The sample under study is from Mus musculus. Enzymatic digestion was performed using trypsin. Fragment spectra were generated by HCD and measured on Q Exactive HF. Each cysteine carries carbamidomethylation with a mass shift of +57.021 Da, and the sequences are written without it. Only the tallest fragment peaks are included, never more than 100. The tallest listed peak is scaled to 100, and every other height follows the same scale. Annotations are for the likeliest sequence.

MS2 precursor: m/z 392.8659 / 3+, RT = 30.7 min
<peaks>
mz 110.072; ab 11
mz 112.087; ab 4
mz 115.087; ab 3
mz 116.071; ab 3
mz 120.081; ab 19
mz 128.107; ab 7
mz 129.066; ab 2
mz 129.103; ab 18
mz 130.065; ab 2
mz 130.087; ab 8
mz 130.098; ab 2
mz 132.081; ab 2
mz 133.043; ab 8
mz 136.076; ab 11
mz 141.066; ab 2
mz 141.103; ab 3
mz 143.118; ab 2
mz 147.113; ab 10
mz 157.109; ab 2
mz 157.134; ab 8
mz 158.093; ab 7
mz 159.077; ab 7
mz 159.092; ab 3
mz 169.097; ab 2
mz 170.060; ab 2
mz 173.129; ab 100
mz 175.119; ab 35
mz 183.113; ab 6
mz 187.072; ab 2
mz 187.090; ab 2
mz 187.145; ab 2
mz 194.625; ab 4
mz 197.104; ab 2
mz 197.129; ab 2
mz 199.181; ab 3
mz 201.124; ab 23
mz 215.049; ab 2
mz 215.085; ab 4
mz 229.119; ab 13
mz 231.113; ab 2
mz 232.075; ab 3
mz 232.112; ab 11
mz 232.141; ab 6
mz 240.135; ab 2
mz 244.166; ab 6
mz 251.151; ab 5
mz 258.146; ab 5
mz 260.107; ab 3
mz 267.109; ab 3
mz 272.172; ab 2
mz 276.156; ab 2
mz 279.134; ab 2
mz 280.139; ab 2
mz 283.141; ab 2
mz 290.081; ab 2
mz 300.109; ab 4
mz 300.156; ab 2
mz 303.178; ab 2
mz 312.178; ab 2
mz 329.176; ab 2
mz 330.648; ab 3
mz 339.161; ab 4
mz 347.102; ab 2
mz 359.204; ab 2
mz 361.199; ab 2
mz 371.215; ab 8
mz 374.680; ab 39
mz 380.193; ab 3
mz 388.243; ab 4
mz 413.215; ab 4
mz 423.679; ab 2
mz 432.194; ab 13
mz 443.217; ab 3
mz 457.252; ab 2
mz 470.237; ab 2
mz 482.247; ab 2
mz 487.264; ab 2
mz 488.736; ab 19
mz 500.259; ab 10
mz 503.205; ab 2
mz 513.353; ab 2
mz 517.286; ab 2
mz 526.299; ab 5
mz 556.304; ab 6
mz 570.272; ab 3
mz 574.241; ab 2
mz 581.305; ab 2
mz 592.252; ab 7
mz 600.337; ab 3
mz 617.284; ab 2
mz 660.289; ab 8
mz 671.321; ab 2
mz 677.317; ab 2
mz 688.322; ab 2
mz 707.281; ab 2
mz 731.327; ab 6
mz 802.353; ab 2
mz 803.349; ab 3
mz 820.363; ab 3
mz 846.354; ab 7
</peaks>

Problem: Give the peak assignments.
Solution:
112.09: immonium R-NH3
133.04: immonium C(cam)
157.11: y1-H2O
158.09: y1-NH3
159.08: internal DA-CO
173.13: a2
175.12: y1
183.11: b2-H2O
187.07: internal DA
194.63: y3++
201.12: b2
229.12: internal LD
232.08: internal AC
290.08: internal CE
300.16: internal LDA
330.65: y5-NH3++
339.16: y5++
347.10: internal DAC
371.22: y3-NH3
374.68: y6++
388.24: y3
423.68: y7-NH3++
432.19: y7++
488.74: y8++
500.26: y4-NH3
503.21: internal CEGR
517.29: y4
677.32: y5
731.33: y6-NH3

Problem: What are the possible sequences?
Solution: {"SLLDACEGRR": 0.99}

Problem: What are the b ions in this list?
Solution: b2.

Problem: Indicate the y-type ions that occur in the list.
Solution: y1, y3, y4, y5, y6, y7 and y8.

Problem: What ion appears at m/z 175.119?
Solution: m/z 175.119 represents y1, namely the last residue (R), charge 1+.

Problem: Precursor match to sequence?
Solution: The computed m/z is 392.8645; the error is therefore +3.5 ppm.